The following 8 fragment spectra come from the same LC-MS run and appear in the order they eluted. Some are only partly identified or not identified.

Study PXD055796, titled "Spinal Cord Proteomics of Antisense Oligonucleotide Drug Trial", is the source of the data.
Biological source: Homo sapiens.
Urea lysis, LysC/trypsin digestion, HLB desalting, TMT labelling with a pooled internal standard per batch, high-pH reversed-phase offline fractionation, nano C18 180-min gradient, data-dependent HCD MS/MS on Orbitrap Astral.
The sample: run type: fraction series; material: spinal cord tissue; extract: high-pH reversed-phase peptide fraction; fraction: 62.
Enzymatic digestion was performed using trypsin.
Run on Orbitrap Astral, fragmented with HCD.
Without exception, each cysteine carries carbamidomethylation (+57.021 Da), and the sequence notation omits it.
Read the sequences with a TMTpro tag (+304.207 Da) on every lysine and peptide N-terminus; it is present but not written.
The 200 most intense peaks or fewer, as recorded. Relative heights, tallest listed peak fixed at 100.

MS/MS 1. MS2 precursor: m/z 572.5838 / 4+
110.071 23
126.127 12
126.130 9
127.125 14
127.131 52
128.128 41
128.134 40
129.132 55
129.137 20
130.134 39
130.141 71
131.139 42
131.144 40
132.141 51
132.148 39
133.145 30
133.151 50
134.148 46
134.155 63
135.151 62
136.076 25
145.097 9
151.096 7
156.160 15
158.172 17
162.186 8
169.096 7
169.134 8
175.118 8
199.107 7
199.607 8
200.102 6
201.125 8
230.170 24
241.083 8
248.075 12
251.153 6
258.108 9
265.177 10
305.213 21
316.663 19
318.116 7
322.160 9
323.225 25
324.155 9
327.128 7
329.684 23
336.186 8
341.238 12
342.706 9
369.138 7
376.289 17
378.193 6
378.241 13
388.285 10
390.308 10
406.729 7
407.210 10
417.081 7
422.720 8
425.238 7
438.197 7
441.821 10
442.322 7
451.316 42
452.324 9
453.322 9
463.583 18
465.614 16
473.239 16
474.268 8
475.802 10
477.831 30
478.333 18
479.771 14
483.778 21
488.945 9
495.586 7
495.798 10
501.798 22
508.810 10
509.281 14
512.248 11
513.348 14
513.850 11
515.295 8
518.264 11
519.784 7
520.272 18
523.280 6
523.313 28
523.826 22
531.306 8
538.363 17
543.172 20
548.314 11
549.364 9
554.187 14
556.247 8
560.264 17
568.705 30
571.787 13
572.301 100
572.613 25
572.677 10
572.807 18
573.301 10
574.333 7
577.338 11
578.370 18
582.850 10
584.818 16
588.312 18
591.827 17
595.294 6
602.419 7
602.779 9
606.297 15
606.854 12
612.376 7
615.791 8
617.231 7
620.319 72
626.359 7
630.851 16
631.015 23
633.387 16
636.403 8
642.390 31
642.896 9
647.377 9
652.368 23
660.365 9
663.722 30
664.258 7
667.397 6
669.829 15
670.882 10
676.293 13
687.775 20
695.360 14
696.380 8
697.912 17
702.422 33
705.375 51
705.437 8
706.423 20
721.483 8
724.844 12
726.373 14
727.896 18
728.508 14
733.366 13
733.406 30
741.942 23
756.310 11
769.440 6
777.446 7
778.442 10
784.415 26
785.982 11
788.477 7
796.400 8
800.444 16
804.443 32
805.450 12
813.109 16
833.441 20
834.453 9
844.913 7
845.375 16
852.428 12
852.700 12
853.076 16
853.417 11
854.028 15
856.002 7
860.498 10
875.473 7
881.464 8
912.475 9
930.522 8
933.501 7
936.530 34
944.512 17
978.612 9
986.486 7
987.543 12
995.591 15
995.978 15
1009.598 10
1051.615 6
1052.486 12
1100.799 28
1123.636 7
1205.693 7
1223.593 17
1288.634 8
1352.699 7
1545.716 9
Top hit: EADLAAQEEAAKK at M+1 - 99%
PTMs: only the fixed ones | Calculated mass: 2285.3049 Da | Share of listed intensity explained: 36% | Cleavages seen: 8 of 12 | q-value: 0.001 | Order not shown by the fragments: E1-D3, A11-K12
Peak identities:
ion	m/z
b3	620.319
reporter	130.141
reporter	134.155
reporter	135.151
reporter	129.132
reporter	127.131
reporter	132.141
reporter	133.151
reporter	134.148
y1	451.316
reporter	131.139
reporter	128.128
reporter	131.144
reporter	128.134
reporter	132.148
reporter	130.134
b5	804.443
y6^2+	642.390
reporter	133.145
b4	733.406
y3^2+	477.831
y8^2+	741.942
intact tag	305.213
y7^2+	706.423
reporter	129.137
y3^2+ 13C	478.333
y7-NH3^2+	697.912
y6-H2O^2+	633.387
y4^2+	513.348
reporter	127.125
reporter	126.127
b5 13C	805.450
y4^2+ 13C	513.850
y6^2+ 13C	642.896
reporter	126.130
y1 13C	452.324
b6	875.473
y9^2+	777.446

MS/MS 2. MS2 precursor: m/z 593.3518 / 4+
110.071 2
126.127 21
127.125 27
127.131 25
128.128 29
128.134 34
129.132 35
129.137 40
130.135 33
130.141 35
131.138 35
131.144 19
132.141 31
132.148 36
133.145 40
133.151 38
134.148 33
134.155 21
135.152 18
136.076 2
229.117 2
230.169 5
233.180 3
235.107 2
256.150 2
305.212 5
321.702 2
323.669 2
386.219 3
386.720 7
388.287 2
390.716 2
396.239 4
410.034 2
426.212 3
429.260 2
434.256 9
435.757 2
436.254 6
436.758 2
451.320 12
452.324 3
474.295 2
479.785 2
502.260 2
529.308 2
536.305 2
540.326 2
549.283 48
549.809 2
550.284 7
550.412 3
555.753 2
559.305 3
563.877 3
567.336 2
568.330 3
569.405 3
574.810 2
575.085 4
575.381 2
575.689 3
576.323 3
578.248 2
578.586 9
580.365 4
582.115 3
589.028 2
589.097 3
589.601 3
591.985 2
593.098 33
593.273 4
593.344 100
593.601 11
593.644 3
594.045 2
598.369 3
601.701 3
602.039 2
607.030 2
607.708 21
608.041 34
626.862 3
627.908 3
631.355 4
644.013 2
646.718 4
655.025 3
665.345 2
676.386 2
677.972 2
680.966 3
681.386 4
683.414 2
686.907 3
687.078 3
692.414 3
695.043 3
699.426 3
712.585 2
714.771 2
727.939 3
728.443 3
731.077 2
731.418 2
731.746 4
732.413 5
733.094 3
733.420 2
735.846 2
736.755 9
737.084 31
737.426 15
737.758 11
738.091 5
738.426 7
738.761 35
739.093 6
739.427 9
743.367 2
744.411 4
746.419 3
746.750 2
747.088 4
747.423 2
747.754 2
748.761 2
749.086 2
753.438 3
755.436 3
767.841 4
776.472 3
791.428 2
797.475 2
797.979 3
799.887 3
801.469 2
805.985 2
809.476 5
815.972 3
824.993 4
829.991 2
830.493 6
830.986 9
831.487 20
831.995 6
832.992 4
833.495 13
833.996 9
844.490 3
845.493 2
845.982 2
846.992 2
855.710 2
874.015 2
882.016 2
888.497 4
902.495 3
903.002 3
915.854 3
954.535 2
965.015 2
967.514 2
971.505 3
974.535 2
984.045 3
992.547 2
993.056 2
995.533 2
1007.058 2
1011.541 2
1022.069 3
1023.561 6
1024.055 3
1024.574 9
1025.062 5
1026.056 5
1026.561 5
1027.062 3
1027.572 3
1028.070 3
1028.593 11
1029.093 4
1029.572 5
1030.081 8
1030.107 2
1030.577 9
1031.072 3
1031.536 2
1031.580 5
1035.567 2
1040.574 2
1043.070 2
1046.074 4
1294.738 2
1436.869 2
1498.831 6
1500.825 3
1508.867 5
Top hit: EDPIRAEEELKK at M+1 - 99%
PTMs: only the fixed ones | Calculated mass: 2368.3784 Da | Share of listed intensity explained: 57% | Cleavages seen: 6 of 11 | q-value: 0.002 | Order not shown by the fragments: P3-I4, E7-K11
Peak identities:
ion	m/z
precursor^4+ 13C	593.344
b2	549.283
reporter	133.145
reporter	129.137
reporter	133.151
reporter	132.148
reporter	131.138
reporter	130.141
reporter	129.132
y10^3+ 13C	608.041
reporter	128.134
reporter	130.135
precursor^4+	593.098
reporter	134.148
reporter	132.141
reporter	128.128
reporter	127.125
reporter	127.131
reporter	126.127
reporter	134.155
y10^3+	607.708
reporter	131.144
reporter	135.152
y1	451.320
b1	434.256
b2 13C	550.284
intact tag	305.212
y7^2+ 13C	728.443
y8-NH3^2+ 13C	797.979
y7^2+	727.939
y1 13C	452.324
y6^2+	692.414
y6-H2O^2+	683.414
y7-H2O	1436.869
y8^2+	805.985
y8-NH3^2+	797.475

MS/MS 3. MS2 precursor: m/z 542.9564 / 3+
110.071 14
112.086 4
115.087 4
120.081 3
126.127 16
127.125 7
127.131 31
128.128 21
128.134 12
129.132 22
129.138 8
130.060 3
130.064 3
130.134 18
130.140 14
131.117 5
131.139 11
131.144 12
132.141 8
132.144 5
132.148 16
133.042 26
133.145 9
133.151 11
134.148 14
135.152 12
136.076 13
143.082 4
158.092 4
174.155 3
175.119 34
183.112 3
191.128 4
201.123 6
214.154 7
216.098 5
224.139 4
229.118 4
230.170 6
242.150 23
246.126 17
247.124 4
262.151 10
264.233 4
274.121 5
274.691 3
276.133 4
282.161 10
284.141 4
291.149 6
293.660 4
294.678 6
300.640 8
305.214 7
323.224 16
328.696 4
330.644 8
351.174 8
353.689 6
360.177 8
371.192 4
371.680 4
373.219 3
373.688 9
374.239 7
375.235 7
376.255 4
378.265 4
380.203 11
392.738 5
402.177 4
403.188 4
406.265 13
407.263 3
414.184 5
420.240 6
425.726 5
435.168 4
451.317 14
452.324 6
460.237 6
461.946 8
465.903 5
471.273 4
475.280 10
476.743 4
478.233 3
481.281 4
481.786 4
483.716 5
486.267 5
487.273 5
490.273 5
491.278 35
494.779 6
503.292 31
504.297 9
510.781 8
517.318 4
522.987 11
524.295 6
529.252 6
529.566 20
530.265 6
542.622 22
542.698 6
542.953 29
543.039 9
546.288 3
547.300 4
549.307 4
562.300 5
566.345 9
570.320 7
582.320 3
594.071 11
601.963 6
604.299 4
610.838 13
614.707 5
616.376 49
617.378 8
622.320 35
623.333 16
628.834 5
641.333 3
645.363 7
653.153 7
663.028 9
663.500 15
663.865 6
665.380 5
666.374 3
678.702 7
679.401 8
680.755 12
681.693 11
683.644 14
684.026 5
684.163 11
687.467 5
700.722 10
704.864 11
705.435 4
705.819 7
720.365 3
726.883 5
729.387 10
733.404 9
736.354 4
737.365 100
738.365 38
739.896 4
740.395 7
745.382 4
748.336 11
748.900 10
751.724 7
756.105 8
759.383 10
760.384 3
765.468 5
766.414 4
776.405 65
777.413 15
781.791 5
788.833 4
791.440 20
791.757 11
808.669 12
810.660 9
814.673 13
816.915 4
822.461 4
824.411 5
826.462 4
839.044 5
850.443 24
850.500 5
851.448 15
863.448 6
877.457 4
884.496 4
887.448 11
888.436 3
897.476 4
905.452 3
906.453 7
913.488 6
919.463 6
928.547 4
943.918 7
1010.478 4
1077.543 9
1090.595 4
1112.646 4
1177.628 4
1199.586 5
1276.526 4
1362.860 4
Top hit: TSEDICLQLSR at M+1 - 99%
PTMs: only the fixed ones | Calculated mass: 1624.8415 Da | Share of listed intensity explained: 42% | Cleavages seen: 8 of 10 | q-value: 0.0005 | Order not shown by the fragments: S2-D4
Peak identities:
ion	m/z
b4	737.365
y6	776.405
y5	616.376
b4 13C	738.365
y1	175.119
y4	503.292
reporter	127.131
precursor^3+ 13C	542.953
immonium C(cam)	133.042
b5	850.443
reporter	129.132
precursor^3+	542.622
reporter	128.128
reporter	130.134
reporter	126.127
reporter	132.148
y6 13C	777.413
b5 13C	851.448
reporter	130.140
reporter	134.148
b1	406.265
reporter	128.134
reporter	135.152
reporter	131.144
reporter	131.139
reporter	133.151
y2	262.151
y6-NH3	759.383
b2-H2O	475.280
reporter	133.145
y4 13C	504.297
y5 13C	617.378
reporter	129.138
reporter	132.141
intact tag	305.214
y3	375.235
reporter	127.125
reporter	132.144
y4-NH3	486.267
y1-NH3	158.092
b6	1010.478
a1	378.265
immonium R-NH3	112.086
y6-NH3 13C	760.384

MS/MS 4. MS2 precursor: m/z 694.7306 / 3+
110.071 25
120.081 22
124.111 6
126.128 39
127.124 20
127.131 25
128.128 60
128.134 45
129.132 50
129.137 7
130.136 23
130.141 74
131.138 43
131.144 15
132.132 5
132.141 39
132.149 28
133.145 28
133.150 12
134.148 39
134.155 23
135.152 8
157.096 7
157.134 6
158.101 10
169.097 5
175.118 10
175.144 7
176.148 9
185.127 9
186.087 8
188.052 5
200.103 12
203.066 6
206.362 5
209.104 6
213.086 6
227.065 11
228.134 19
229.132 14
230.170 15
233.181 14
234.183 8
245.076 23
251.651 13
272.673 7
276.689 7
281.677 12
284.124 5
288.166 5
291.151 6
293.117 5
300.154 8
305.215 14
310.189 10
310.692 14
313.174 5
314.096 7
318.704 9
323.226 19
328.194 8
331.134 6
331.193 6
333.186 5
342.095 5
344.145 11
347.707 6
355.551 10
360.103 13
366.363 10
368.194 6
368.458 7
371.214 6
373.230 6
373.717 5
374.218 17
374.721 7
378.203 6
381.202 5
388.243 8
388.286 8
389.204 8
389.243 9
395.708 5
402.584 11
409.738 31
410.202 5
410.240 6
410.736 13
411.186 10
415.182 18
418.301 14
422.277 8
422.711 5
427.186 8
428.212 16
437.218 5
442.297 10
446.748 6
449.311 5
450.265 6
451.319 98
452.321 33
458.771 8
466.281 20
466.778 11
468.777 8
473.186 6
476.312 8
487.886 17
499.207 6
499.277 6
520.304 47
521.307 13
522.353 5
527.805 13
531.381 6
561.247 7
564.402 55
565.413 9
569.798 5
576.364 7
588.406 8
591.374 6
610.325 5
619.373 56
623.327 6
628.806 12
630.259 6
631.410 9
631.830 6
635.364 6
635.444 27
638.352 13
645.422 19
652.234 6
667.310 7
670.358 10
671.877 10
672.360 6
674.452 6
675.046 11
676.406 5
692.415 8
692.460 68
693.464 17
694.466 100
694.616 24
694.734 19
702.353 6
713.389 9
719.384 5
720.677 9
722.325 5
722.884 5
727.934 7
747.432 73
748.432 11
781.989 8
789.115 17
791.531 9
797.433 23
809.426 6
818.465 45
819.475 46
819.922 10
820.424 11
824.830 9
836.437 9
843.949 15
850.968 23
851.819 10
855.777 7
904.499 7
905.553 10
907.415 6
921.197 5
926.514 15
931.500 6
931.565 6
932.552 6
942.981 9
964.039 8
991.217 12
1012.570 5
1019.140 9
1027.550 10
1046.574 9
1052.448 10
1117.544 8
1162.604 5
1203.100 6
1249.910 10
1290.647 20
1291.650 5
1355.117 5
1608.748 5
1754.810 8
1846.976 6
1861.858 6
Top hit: SQVQALDDEVGALK at M+1 - 99%
PTMs: only the fixed ones | Calculated mass: 2080.1661 Da | Share of listed intensity explained: 47% | Cleavages seen: 10 of 13 | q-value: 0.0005 | Order not shown by the fragments: S1-Q2, L6-D7, D8-E9
Peak identities:
ion	m/z
y1	451.319
reporter	130.141
b4	747.432
y4	692.460
reporter	128.128
b3	619.373
y2	564.402
reporter	129.132
b2	520.304
b5 13C	819.475
reporter	128.134
b5	818.465
reporter	131.138
reporter	126.128
reporter	132.141
reporter	134.148
y1 13C	452.321
reporter	132.149
reporter	133.145
y3	635.444
reporter	127.131
reporter	130.136
reporter	134.155
reporter	127.124
b9	1290.647
internal VGA	228.134
internal ALDD	415.182
y4 13C	693.464
internal QALD	428.212
reporter	131.144
intact tag	305.215
internal DDE	360.103
b2 13C	521.307
reporter	133.150
internal LDD	344.145
b4 13C	748.432
b7	1046.574
y5	791.531
reporter	135.152
internal ALD	300.154
reporter	129.137
internal LDDE	473.186
a3	591.374
y4-H2O	674.452
internal DDE-H2O	342.095
b9 13C	1291.650

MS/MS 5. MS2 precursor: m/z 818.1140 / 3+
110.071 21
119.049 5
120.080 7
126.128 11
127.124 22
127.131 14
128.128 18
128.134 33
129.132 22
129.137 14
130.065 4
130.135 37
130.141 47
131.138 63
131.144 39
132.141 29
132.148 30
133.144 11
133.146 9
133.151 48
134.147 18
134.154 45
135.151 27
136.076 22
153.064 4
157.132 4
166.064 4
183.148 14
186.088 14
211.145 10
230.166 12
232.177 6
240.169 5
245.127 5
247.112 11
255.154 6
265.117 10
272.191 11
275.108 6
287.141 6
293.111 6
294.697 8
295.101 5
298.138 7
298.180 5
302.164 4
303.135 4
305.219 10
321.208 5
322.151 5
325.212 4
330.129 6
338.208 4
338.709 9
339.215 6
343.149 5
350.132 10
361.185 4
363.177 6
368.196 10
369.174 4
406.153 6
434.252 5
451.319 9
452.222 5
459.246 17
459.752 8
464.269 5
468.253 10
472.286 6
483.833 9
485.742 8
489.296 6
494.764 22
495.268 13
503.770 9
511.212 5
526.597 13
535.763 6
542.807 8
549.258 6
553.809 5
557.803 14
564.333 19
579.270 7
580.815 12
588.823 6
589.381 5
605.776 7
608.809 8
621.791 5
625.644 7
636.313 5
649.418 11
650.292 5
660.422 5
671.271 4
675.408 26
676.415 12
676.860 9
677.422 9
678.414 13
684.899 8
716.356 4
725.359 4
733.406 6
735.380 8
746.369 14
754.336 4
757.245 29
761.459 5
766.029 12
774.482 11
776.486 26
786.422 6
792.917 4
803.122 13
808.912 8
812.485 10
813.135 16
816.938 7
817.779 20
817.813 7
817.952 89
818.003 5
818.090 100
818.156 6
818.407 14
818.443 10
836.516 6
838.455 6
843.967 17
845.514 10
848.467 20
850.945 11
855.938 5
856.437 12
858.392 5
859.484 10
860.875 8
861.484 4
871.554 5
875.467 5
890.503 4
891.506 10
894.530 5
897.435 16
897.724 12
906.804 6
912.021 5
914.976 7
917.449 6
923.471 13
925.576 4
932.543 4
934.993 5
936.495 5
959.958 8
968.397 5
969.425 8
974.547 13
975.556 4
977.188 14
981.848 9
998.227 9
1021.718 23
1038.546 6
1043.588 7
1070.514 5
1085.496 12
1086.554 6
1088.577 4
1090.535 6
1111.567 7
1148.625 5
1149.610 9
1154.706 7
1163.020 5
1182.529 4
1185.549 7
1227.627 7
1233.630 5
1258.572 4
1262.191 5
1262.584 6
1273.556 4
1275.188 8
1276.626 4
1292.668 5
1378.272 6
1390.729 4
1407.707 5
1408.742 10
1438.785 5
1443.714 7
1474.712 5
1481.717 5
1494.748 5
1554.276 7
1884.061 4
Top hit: DSEVLSAVADDSLAVSHK at M+1 - 85%
PTMs: only the fixed ones | Calculated mass: 2450.3150 Da | Share of listed intensity explained: 32% | Cleavages seen: 8 of 17 | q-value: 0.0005 | Order not shown by the fragments: D1-E3, S6-L13
Peak identities:
ion	m/z
reporter	131.138
reporter	133.151
reporter	130.141
reporter	134.154
reporter	131.144
reporter	130.135
reporter	128.134
reporter	132.148
reporter	132.141
reporter	135.151
y3	675.408
reporter	129.132
reporter	127.124
immonium H	110.071
precursor^3+	817.779
b5	848.467
reporter	128.128
reporter	134.147
reporter	129.137
reporter	127.131
y3 13C	676.415
reporter	133.144
y4	774.482
reporter	126.128
y5	845.514
y1	451.319
reporter	133.146
y3 13C2	677.422
y3^2+ 13C	338.709
y2^2+	294.697
b4	735.380
b3	636.313
y3^2+	338.208

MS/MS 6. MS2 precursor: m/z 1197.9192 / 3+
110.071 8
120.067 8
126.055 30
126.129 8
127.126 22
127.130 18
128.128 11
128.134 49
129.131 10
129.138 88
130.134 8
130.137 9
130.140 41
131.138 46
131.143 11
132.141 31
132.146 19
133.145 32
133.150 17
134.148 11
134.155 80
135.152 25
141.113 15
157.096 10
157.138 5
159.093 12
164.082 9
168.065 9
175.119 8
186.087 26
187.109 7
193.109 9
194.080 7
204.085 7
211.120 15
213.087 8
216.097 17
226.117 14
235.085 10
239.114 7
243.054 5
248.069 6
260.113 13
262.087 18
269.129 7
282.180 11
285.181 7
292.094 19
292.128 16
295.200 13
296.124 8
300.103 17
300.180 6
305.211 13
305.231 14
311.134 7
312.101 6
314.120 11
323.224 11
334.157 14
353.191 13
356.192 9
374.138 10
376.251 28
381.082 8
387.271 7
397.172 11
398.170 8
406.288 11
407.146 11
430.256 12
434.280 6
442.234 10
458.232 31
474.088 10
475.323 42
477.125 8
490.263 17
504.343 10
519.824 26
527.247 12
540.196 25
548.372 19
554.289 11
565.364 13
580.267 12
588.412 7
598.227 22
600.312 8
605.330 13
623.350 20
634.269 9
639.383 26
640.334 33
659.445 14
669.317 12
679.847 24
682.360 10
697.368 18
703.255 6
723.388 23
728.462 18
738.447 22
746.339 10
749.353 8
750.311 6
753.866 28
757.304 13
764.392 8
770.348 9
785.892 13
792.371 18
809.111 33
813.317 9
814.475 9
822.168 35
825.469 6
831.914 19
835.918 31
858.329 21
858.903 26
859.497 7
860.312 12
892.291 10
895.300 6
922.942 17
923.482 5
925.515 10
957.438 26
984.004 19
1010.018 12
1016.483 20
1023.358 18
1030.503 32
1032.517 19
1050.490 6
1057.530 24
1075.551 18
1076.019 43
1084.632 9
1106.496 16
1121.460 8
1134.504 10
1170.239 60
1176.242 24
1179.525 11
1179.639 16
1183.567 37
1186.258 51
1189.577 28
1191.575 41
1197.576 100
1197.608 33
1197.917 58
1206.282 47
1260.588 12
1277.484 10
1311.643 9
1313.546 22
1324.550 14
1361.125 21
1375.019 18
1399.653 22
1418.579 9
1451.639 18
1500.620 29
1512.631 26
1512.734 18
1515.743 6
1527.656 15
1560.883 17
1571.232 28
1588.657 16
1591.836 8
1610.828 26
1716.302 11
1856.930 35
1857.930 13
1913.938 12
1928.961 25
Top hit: AVLASM(ox)DNENMHTPDIGGQGTTSEAIQDVIR at M+1 - 45% or AVLASMDNENM(ox)HTPDIGGQGTTSEAIQDVIR at M+1 - 5%
Peak identities (top candidate):
ion	m/z
reporter	129.138
reporter	134.155
reporter	128.134
reporter	131.138
b2	475.323
precursor-H2O^3+	1191.575
reporter	130.140
y18	1856.930
b16^2+	1030.503
reporter	133.145
reporter	132.141
b1	376.251
b13-H2O^2+	858.903
reporter	135.152
reporter	127.126
reporter	132.146
b5-H2O	728.462
reporter	127.130
reporter	133.150
b4	659.445
y18 13C	1857.930
reporter	128.128
reporter	134.148
reporter	131.143
y8-H2O	925.515
reporter	129.131
reporter	130.137
y7	814.475
immonium H	110.071
y1	175.119
reporter	130.134
reporter	126.129
y3	387.271
b3	588.412
b17-NH3^2+	1050.490

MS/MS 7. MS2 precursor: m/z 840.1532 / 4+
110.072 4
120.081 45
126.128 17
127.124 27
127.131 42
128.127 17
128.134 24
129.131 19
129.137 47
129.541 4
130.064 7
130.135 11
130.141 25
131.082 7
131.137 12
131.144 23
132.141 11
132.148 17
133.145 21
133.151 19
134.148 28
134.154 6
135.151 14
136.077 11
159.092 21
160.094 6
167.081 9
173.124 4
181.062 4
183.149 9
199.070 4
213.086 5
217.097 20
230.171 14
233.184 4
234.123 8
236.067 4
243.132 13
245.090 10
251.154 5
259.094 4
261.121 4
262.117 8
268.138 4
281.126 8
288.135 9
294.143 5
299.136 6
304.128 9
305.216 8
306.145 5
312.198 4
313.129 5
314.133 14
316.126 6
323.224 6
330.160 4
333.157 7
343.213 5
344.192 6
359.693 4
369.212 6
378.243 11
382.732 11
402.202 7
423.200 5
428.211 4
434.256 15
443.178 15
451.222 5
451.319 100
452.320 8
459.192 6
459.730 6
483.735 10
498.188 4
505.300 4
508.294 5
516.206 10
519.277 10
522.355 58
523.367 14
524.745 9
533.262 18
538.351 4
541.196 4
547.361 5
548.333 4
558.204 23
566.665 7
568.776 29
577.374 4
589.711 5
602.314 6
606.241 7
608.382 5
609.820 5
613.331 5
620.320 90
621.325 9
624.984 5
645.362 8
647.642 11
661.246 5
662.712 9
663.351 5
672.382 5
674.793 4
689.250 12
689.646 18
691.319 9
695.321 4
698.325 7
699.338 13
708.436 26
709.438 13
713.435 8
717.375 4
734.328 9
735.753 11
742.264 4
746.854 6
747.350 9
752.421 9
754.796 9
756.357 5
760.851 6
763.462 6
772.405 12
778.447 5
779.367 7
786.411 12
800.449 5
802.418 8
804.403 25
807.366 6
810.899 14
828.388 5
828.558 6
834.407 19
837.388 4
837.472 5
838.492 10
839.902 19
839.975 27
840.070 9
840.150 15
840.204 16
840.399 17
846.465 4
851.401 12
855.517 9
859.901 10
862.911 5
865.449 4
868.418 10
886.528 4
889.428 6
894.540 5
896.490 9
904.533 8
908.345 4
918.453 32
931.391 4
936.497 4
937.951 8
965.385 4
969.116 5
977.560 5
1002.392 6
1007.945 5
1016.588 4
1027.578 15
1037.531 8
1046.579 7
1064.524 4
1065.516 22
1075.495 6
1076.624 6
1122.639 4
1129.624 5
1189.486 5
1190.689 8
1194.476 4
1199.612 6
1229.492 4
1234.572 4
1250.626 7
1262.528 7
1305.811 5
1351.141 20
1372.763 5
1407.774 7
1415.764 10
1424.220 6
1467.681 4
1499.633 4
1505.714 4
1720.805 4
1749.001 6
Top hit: EADPSNFANFSAYPSEEDMIEWAK at M+1 - 90%
PTMs: only the fixed ones | Calculated mass: 3355.5840 Da | Share of listed intensity explained: 49% | Cleavages seen: 10 of 23 | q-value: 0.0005 | Order not shown by the fragments: A2-D3, A8-I20
Peak identities:
ion	m/z
y1	451.319
b3	620.320
y2	522.355
reporter	129.137
immonium F	120.081
reporter	127.131
b6	918.453
reporter	134.148
reporter	127.124
y3	708.436
reporter	130.141
b5	804.403
reporter	128.134
reporter	131.144
internal PSEED	558.204
b7	1065.516
reporter	133.145
immonium W	159.092
precursor^4+	839.902
reporter	133.151
reporter	129.131
reporter	132.148
precursor^4+ 13C2	840.399
reporter	128.127
reporter	126.128
b1	434.256
precursor^4+ 13C	840.150
internal PSEE	443.178
reporter	135.151
internal PSE	314.133
y11-H2O^2+	810.899
y3 13C	709.438
reporter	131.137
reporter	130.135
immonium Y	136.077
reporter	132.141
internal FSA-H2O	288.135
b3 13C	621.325
intact tag	305.216
internal PSN-H2O	281.126
y1 13C	452.320
internal NFA	333.157
reporter	134.154
b3-H2O	602.314
internal PSN	299.136
immonium W 13C	160.094
internal FSA	306.145
y4	837.472
b4	717.375
b11-NH3	1467.681

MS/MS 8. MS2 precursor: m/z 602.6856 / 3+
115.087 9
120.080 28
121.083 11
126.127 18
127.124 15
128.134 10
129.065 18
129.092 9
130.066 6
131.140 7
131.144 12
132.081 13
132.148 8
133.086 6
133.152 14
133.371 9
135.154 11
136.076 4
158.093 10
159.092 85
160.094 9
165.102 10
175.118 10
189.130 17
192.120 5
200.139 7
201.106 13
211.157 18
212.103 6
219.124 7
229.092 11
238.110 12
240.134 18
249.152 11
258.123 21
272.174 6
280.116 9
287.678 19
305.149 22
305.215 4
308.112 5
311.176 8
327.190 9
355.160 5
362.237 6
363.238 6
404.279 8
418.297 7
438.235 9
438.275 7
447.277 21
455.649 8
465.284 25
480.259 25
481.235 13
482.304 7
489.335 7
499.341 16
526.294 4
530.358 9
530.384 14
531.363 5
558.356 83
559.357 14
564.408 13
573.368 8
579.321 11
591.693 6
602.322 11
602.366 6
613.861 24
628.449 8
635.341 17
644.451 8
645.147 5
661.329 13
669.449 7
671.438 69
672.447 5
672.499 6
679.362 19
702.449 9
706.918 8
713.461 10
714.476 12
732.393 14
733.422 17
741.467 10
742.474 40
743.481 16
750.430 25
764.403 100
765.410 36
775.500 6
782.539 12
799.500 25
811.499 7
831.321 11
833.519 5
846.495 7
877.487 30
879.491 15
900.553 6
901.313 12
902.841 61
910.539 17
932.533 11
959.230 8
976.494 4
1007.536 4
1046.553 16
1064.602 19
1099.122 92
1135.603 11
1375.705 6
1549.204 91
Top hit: GPVLAWINAVSAFR at M+1 - 99%
PTMs: only the fixed ones | Calculated mass: 1804.0320 Da | Share of listed intensity explained: 39% | Cleavages seen: 9 of 13 | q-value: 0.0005 | Order not shown by the fragments: P2-V3, N8-A9, S11-F13
Peak identities:
ion	m/z
y7	764.403
immonium W	159.092
b3	558.356
b4	671.438
b5	742.474
y7 13C	765.410
y8	877.487
immonium F	120.080
y4	480.259
reporter	126.127
b6-H2O	910.539
b5 13C	743.481
y9-NH3	1046.553
reporter	127.124
b3 13C	559.357
reporter	133.152
a5	714.476
reporter	131.144
y5	579.321
reporter	135.154
reporter	128.134
y1-NH3	158.093
y1	175.118
immonium W 13C	160.094
a3	530.358
reporter	132.148
reporter	131.140
b1	362.237
b4 13C	672.447
a3 13C	531.363
intact tag	305.215